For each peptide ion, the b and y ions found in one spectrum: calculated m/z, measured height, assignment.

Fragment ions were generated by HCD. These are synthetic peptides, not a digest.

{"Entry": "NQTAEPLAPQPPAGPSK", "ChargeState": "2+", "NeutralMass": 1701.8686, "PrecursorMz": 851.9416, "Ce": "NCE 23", "mz": [1159.647, 878.473, 544.236, 653.362, 243.109, 825.410, 1288.690, 949.510, 415.194, 1359.727, 1460.774, 344.156, 1050.521, 580.327, 754.373, 388.219, 556.309, 1062.594, 331.198, 644.848, 730.891, 1315.664, 641.289, 794.920], "h": [100, 59, 48, 35, 30, 26, 19, 16, 12, 11, 11, 10, 9, 7, 6, 4, 3, 3, 2, 2, 2, 2, 1, 1], "annotation": ["y12", "y9", "b5", "y7", "b2", "b8", "y13", "y10", "b4", "y14", "y15", "b3", "b10", "y12++", "b7", "y4", "y6", "y11", "y3", "y13++", "y15++", "b13", "b6", "y16++"]}

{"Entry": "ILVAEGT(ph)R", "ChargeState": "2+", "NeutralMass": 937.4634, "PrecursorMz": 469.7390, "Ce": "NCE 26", "mz": [712.303, 227.175, 613.234, 825.387, 326.244, 542.197, 175.119, 356.655, 413.154, 397.281], "h": [100, 72, 51, 18, 10, 9, 7, 6, 4, 1], "annotation": ["y6", "b2", "y5", "y7", "b3", "y4", "y1", "y6++", "y3", "b4"]}

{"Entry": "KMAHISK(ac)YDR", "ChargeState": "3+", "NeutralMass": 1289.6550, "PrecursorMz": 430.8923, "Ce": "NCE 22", "mz": [581.787, 710.347, 468.239, 516.267, 412.219, 453.209, 480.749, 623.315, 355.677, 175.119, 823.431, 291.165, 334.681, 419.734, 234.623, 558.779, 290.146, 581.323, 312.161, 668.355], "h": [100, 56, 41, 26, 24, 23, 21, 20, 12, 11, 11, 8, 8, 8, 7, 7, 4, 4, 3, 2], "annotation": ["y9++", "y5", "b4", "y8++", "y6++", "y3", "y7++", "y4", "y5++", "y1", "y6", "b5++", "b6++", "b7++", "b4++", "b9++", "y2", "b5", "y4++", "b6"]}

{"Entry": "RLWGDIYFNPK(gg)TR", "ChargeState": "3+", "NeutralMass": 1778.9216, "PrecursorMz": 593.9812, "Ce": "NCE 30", "mz": [615.357, 741.404, 904.468, 628.320, 729.400, 876.469, 308.182, 1051.536, 276.167, 518.305, 1165.579, 1039.532, 175.119, 365.204, 371.206, 438.738, 456.272, 513.293, 314.664, 520.270], "h": [100, 78, 68, 64, 50, 48, 39, 18, 8, 8, 8, 7, 6, 3, 2, 2, 2, 2, 1, 1], "annotation": ["y4", "b6", "b7", "b5", "y5", "y6", "y4++", "b8", "y2", "y3", "b9", "y7", "y1", "y5++", "b6++", "y6++", "b3", "b4", "b5++", "y7++"]}

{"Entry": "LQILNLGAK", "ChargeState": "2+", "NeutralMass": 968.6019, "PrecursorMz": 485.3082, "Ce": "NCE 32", "mz": [728.466, 242.150, 615.382, 502.298, 275.171, 388.255, 856.525, 355.234, 147.113, 218.150, 582.361, 308.195], "h": [100, 63, 43, 21, 16, 13, 10, 6, 4, 4, 3, 2], "annotation": ["y7", "b2", "y6", "y5", "y3", "y4", "y8", "b3", "y1", "y2", "b5", "y6++"]}

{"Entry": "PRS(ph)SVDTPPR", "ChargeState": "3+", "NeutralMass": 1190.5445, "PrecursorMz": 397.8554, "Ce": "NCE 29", "mz": [369.224, 470.272, 585.299, 272.172, 175.119, 185.116, 361.647, 722.287, 254.161, 607.260, 254.599, 421.160, 211.083, 235.640, 412.171, 508.192, 684.367, 823.335], "h": [100, 65, 48, 47, 28, 24, 24, 19, 14, 13, 7, 5, 3, 3, 2, 2, 1, 1], "annotation": ["y3", "y4", "y5", "y2", "y1", "y3++", "b6++", "b6", "b2", "b5", "b4++", "b3", "b3++", "y4++", "b7++", "b4", "y6", "b7"]}

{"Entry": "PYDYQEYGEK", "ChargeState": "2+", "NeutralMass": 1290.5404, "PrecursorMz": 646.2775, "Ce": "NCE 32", "mz": [1031.432, 1194.495, 376.150, 496.240, 333.177, 916.405, 625.283, 261.123, 147.113, 753.341, 796.315, 539.214, 276.155, 667.272], "h": [100, 87, 74, 73, 51, 48, 39, 33, 28, 21, 12, 11, 10, 8], "annotation": ["y8", "y9", "b3", "y4", "y3", "y7", "y5", "b2", "y1", "y6", "b6", "b4", "y2", "b5"]}

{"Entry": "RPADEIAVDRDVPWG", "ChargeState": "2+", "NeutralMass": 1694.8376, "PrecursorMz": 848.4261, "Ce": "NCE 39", "mz": [359.171, 619.810, 440.225, 262.119, 729.368, 1256.627, 377.198, 458.240, 967.484, 1539.744, 753.389, 569.268, 1127.584, 254.161, 852.457, 1014.500, 1442.691, 325.198, 562.296, 669.344], "h": [100, 91, 72, 47, 44, 36, 32, 32, 31, 30, 23, 19, 19, 16, 15, 15, 14, 13, 13, 13], "annotation": ["y3", "b11++", "b4", "y2", "y6", "y11", "b7++", "y4", "b9", "y14", "b7", "b5", "y10", "b2", "b8", "y9", "y13", "b3", "b10++", "b12++"]}

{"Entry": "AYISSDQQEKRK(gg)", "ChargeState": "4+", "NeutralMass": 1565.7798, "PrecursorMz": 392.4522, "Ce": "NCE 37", "mz": [545.352, 802.453, 674.394, 610.305, 235.108, 417.257, 566.789, 930.512, 523.273, 261.156, 1045.538], "h": [100, 100, 95, 69, 66, 42, 38, 28, 24, 21, 18], "annotation": ["y3", "y5", "y4", "y9++", "b2", "y2", "y8++", "y6", "y7++", "y1", "y7"]}

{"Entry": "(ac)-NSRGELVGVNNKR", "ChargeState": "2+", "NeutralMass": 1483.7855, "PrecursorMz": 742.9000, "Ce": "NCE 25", "mz": [175.119, 1310.681, 687.390, 1085.606, 586.258, 400.194, 899.542, 786.458, 798.410, 664.873, 303.214, 699.342, 954.500, 1182.586, 531.300, 543.307, 855.432, 417.257, 621.357, 244.093, 630.368, 1028.585], "h": [100, 63, 23, 21, 20, 18, 18, 12, 12, 10, 9, 7, 7, 6, 4, 4, 4, 3, 3, 2, 2, 2], "annotation": ["y1", "b12", "y6", "y10", "b5", "b3", "y8", "y7", "b7", "y12++", "y2", "b6", "b9", "b11", "y4", "y10++", "b8", "y3", "y11++", "b2", "y5", "y9"]}

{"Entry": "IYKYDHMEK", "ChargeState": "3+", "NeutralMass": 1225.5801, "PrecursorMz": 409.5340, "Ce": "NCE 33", "mz": [822.345, 544.255, 147.113, 407.196, 475.724, 659.282, 476.223, 276.155, 557.255, 950.440, 411.676, 272.631, 277.155, 951.439, 330.145], "h": [100, 78, 46, 46, 37, 35, 22, 19, 15, 13, 10, 8, 7, 7, 3], "annotation": ["y6", "y4", "y1", "y3", "y7++", "y5", "b7++", "y2", "y8++", "y7", "y6++", "y4++", "b2", "b7", "y5++"]}

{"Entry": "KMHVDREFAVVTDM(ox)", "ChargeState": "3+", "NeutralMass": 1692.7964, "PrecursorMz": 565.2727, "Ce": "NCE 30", "mz": [607.311, 166.053, 656.845, 557.777, 281.080, 764.882, 707.369, 382.128, 522.258, 1114.546, 1213.615, 260.143, 397.202, 481.196, 496.270, 611.297, 448.724], "h": [100, 69, 53, 46, 38, 31, 17, 13, 6, 6, 6, 3, 3, 2, 2, 2, 1], "annotation": ["b10++", "y1", "b11++", "b9++", "y2", "b13++", "b12++", "y3", "b8++", "b9", "b10", "b2", "b3", "y4", "b4", "b5", "b7++"]}

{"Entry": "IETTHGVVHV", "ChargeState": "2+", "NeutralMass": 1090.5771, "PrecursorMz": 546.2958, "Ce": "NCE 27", "mz": [487.756, 425.233, 849.458, 837.446, 243.134, 255.145, 489.754, 647.362, 510.303, 748.410, 738.378, 354.214, 582.288, 978.500, 324.185, 344.182, 974.505, 639.310, 118.086], "h": [100, 87, 85, 80, 63, 52, 46, 39, 34, 26, 21, 20, 18, 17, 15, 11, 7, 5, 4], "annotation": ["b9++", "y8++", "y8", "b8", "b2", "y2", "y9++", "y6", "y5", "y7", "b7", "y3", "b5", "y9", "y6++", "b3", "b9", "b6", "y1"]}